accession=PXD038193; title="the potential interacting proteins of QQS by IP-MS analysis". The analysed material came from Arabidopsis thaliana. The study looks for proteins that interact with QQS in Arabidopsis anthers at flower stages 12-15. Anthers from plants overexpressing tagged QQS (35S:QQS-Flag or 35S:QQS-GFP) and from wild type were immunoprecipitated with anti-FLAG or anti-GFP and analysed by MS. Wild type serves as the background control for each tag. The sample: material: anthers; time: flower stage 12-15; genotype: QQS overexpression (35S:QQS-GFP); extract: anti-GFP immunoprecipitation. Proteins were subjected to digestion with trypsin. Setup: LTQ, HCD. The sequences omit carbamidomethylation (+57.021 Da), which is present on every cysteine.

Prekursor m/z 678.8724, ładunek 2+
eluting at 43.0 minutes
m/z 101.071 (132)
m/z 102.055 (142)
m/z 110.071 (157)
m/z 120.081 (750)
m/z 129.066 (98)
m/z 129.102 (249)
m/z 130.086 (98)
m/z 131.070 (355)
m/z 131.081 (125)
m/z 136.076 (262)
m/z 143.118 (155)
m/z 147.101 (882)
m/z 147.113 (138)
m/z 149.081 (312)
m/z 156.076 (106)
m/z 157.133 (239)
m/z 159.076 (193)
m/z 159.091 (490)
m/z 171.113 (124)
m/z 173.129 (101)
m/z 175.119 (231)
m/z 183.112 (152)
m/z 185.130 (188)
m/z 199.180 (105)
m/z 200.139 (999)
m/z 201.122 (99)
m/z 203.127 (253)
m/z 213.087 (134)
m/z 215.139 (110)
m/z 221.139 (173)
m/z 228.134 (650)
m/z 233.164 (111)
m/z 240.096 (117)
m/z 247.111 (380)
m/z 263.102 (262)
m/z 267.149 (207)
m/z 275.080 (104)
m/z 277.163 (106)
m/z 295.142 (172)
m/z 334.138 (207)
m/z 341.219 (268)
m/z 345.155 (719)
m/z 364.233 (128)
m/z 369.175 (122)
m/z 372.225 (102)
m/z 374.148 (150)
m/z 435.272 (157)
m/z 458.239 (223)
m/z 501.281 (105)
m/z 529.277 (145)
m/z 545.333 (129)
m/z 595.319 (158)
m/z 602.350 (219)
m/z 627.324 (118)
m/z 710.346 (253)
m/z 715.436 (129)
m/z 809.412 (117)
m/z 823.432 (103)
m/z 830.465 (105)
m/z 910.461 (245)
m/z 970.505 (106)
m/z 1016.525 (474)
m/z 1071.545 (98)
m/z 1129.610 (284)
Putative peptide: NLLGEDLGPLSTK
Confidence: 99%
Chemical formula: C59H101N15O21; Cleavages seen: 7 of 12; Neutral mass: 1355.730 Da; Order taken from the database: N1-L2, G4-E5, P9-T12
Labelled peaks: a2 = 200.139, b2 = 228.134, y10 = 1016.525, y11 = 1129.610, b3 = 341.219, y1-H2O = 129.102, y6 = 602.350, imm E = 102.055, y1 = 147.113, y7 = 715.436, y5 = 545.333, y8 = 830.465, y1-NH3 = 130.086